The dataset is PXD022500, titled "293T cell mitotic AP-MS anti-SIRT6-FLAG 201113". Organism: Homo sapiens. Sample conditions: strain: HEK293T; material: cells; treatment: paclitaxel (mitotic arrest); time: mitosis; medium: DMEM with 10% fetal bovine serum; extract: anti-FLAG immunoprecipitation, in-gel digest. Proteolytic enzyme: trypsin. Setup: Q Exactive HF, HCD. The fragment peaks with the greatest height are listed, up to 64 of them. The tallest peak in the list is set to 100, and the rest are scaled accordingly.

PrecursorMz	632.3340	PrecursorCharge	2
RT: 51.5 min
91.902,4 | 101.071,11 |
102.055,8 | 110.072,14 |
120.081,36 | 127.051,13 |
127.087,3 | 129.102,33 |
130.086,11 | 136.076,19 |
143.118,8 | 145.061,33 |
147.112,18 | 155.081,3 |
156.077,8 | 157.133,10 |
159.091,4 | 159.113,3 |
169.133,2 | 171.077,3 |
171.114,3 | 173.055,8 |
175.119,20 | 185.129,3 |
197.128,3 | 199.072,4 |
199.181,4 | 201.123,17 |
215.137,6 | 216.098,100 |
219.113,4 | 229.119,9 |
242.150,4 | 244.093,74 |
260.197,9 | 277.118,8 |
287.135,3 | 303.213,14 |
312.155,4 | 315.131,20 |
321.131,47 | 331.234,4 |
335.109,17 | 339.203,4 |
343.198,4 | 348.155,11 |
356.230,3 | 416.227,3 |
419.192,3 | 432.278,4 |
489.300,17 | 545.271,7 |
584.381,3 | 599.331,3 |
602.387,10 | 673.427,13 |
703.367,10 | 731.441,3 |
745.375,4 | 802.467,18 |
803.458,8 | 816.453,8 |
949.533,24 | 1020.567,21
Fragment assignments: y1 +K = 147.112; y2 +L = 260.197; y3 +A = 331.234; y4 +T = 432.278; y5 +G = 489.300; y6 +L = 602.387; y7 +A = 673.427; y8 +E = 802.467; y9 +F = 949.533; y10 +A = 1020.567; b1 +[+57.0215]-D = 173.055; b2 +A = 244.093; b3 +A = 315.131; y1-H2O = 129.102; y1-NH3 = 130.086; y6-H2O = 584.381; a1 = 145.061; a2 = 216.098; a3 = 287.135; int. LG-CO = 143.118; int. AL-CO = 157.133; int. LG = 171.114; int. AL = 185.129; int. AF = 219.113; int. ALG = 242.150; int. FE = 277.118; int. ALGT = 343.198; int. AFE = 348.155; int. AAFE = 419.192; immonium E = 102.055; immonium F = 120.081
Leading candidate: [+57.0215]-DAAFEALGTALK 70% / D[+57.0215]AAFEALGTALK 15%
The peaks do not settle the modification site.
From protein: Cytoskeleton-associated protein 5 (CKAP5, Q14008) | Residues: 457-468 | Taxon: Homo sapiens